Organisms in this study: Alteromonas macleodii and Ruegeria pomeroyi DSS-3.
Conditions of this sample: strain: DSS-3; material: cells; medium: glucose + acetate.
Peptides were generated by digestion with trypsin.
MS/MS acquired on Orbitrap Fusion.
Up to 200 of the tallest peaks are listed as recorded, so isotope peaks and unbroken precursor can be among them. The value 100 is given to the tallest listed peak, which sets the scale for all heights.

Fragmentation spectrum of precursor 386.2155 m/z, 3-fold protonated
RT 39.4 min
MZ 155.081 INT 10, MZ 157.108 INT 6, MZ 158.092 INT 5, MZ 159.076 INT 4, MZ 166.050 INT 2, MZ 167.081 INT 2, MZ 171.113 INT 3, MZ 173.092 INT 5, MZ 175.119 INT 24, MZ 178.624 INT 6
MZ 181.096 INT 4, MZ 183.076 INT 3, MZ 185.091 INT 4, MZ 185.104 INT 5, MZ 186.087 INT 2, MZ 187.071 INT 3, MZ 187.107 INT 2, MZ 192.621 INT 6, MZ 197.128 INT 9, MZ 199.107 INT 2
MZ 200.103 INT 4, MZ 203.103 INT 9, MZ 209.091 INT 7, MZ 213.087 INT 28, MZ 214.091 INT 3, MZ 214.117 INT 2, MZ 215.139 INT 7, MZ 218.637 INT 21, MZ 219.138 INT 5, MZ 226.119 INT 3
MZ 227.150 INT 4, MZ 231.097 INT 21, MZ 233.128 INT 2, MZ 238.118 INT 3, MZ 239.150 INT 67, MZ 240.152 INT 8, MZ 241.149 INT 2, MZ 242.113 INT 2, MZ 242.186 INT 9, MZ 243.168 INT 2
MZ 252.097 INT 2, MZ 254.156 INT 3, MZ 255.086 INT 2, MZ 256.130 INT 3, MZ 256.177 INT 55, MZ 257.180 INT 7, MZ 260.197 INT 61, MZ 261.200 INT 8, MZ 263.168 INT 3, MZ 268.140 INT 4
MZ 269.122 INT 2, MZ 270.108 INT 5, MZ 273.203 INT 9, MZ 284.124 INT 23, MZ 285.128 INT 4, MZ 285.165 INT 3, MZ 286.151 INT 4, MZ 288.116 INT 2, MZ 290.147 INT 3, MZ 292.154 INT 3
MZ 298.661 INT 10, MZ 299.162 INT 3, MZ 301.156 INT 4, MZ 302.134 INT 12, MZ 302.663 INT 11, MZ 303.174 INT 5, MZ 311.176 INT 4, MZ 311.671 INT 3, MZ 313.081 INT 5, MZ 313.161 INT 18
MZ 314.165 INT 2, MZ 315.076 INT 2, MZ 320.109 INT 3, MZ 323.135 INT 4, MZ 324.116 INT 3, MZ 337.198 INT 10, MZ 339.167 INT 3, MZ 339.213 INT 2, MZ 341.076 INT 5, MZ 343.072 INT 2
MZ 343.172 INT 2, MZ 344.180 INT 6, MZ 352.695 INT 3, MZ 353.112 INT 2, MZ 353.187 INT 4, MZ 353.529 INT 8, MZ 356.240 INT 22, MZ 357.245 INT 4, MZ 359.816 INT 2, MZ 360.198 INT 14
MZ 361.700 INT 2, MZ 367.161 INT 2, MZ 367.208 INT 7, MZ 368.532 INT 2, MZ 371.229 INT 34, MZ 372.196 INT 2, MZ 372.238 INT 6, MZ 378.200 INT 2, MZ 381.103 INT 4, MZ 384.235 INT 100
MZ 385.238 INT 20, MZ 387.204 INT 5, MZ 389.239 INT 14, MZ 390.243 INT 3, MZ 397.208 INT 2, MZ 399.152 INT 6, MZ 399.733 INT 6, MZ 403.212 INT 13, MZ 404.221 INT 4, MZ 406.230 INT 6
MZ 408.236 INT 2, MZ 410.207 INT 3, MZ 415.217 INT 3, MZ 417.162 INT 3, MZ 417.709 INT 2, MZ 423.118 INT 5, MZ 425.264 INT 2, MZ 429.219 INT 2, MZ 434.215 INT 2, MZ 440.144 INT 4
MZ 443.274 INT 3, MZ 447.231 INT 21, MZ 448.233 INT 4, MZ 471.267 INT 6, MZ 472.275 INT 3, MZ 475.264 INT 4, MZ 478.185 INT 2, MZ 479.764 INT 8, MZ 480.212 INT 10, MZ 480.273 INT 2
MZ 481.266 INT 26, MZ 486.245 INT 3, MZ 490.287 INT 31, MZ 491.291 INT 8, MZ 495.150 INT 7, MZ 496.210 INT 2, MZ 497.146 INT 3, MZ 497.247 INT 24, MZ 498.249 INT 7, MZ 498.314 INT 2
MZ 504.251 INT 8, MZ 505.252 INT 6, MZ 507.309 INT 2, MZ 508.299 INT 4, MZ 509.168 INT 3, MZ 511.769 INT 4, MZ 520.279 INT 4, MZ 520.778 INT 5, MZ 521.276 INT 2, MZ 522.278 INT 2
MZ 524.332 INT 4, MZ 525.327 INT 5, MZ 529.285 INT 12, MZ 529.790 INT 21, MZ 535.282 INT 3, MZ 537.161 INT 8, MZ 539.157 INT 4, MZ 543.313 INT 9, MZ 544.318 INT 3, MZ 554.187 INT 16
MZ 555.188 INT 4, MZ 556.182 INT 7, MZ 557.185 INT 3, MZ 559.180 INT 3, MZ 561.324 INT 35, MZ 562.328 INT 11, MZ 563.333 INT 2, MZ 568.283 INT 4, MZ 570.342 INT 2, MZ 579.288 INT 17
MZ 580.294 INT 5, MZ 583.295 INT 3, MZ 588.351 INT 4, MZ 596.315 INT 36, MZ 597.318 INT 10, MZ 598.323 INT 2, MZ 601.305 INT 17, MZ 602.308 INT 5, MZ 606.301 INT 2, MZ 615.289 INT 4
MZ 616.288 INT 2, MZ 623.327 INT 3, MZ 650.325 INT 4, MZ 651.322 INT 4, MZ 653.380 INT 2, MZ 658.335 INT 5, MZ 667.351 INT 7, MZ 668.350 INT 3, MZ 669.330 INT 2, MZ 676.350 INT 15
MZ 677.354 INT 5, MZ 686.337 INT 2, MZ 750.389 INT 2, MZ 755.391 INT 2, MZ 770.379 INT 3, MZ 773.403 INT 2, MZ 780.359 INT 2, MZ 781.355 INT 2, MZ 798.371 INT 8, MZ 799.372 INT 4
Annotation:
y(2) +LK	260.197
y(3) +E	389.239
y(4) +T	490.287
y(5) +A	561.324
y(6) +D	676.350
y(7) +P	773.403
y(9)^2 +RQ	529.285
b(2) +VR	256.177
b(3) +Q	384.235
b(3)^2	192.621
b(4)^2 +P	241.149
b(5) +D	596.315
b(5)^2	298.661
b(6) +A	667.351
y(2)-H2O	242.186
y(2)-NH3	243.168
y(3)-H2O	371.229
y(4)-H2O	472.275
y(5)-H2O	543.313
y(6)-H2O	658.335
y(7)-H2O	755.391
y(7)-H2O^2	378.200
y(9)-H2O^2	520.279
b(2)-NH3	239.150
b(3)-NH3	367.208
b(5)-NH3	579.288
b(5)-NH3^2	290.147
b(6)-NH3	650.325
b(7)-H2O	750.389
a(3)	356.240
int AT-H2O	155.081
int DA-CO	159.076
int AT	173.092
int PD-CO	185.091
int DA	187.071
int TE-CO	203.103
int PD	213.087
int QP	226.119
int TE	231.097
int PDA	284.124
int RQ	285.165
int ATE	302.134
int TEL	344.180
int ATEL	415.217
int DATE	417.162
int RQPD	497.247
int PD+i	214.091
b(2)-NH3+i	240.152
b(2)+i	257.180
y(2)+i	261.200
int PDA+i	285.128
b(5)^2+i	299.162
a(3)+i	357.245
b(3)+i	385.238
y(3)+i	390.243
y(4)+i	491.291
int RQPD+i	498.249
y(9)-H2O^2+i	520.778
y(9)-H2O^2+2i	521.276
y(5)-H2O+i	544.318
y(5)+i	562.328
y(5)+2i	563.333
b(5)-NH3+i	580.294
b(5)+i	597.318
b(5)+2i	598.323
b(6)+i	668.350
y(6)+i	677.354
Sequence: VRQPDATELK
Assignment confidence: 0.99
Formula: C49H85N15O17; Theoretical neutral mass: 1155.6248 Da; Mass error: -0.1 ppm; Intensity explained: 56%; Bond coverage: 8 of 9; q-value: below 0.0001; Protein: NAD(P) transhydrogenase subunit alpha (pntA, Q5LPM8); Position in protein: 74-83; Taxon: Ruegeria pomeroyi